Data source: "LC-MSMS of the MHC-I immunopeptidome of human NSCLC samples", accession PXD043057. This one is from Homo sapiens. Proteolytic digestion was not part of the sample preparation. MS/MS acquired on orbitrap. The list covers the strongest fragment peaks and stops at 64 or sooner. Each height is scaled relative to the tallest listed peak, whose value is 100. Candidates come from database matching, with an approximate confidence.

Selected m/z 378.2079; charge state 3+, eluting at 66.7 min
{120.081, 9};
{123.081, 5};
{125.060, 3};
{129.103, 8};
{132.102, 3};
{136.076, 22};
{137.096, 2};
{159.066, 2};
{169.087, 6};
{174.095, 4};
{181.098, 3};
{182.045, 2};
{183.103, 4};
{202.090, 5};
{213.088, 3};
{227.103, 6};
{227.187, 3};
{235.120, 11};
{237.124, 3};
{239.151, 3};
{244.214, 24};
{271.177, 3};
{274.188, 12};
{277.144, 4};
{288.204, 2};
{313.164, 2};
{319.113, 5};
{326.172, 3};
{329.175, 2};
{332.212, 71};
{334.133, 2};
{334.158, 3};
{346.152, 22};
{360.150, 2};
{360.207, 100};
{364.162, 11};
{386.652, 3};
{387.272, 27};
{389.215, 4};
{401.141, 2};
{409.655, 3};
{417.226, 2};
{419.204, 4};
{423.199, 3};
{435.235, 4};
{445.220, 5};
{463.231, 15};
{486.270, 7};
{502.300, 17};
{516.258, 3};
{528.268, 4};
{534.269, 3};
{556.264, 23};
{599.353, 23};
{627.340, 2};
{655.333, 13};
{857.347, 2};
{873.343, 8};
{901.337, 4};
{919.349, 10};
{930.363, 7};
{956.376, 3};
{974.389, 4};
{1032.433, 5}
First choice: HPEVAPDVRL, confident
Chemical formula: C50H81N15O15
Calculated monoisotopic mass: 1131.6037 Da
Precursor error: -1.6 ppm
Explained intensity: 26%
Bond coverage: 8 of 9
Species: Homo sapiens
Measured neutral mass: 1131.602 Da
Stretches of unproven order: H1-P2
Fragment ions: y(1) at 132.10 | b(2) at 235.12 | y(2)-17 at 271.18 | y(2) at 288.20 | internal-PEV at 326.17 | b(3)-18 at 346.15 | b(3) at 364.16 | y(3) at 387.27 | a(4) at 435.24 | b(4)-18 at 445.22 | b(4) at 463.23 | y(4) at 502.30 | b(5)-18 at 516.26 | b(5) at 534.27 | y(5) at 599.35